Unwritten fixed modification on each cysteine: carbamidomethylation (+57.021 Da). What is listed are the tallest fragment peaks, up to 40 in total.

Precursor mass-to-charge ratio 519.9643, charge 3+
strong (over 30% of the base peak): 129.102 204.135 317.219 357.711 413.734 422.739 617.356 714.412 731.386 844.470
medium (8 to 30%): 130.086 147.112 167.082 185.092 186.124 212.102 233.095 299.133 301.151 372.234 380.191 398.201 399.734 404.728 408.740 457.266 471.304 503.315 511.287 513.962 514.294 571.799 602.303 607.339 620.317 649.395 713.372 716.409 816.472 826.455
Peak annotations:
147.112 → y1
204.135 → y2
317.219 → y3
503.315 → y5
617.356 → y6
714.412 → y7
357.711 → y7++
649.395 → y12++
731.386 → b6
844.470 → b7
422.739 → b7++
571.799 → b10++
129.102 → y1-H2O
130.086 → y1-NH3
186.124 → y2-H2O
713.372 → b6-H2O
826.455 → b7-H2O
413.734 → b7-H2O++
233.095 → a2
816.472 → a7
513.962 → p-H2O+++
514.294 → p-NH3+++
212.102 → internal PN
299.133 → internal PNS
301.151 → internal NSV
372.234 → internal RSK
398.201 → internal PNSV
471.304 → internal VRSK
511.287 → internal PNSVL
First choice: EMVRSKLPNSVLGK (secure)
Mods: none
Chemical formula: C67H120N20O20S
Theoretical neutral mass: 1556.8708 Da
Error: +0.1 ppm
Taxon: Homo sapiens
Residues the ladder does not order: E1-M2, V3-K6

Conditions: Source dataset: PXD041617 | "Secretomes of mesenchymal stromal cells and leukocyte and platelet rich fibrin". Sample organism: Homo sapiens. Conditioned media (48 h supplement-free culture or L-PRF), 3 kDa ultrafiltration, BCA assay, 10 µg protein trypsin digested; 0.5 µg peptides on Ultimate 3000 nano-LC with Orbitrap Exploris 480, label-free quantitation. Sample conditions: material: L-PRF conditioned medium; extract: conditioned medium, 3 kDa ultrafiltration. Protease: trypsin. Which fragmentation method? HCD.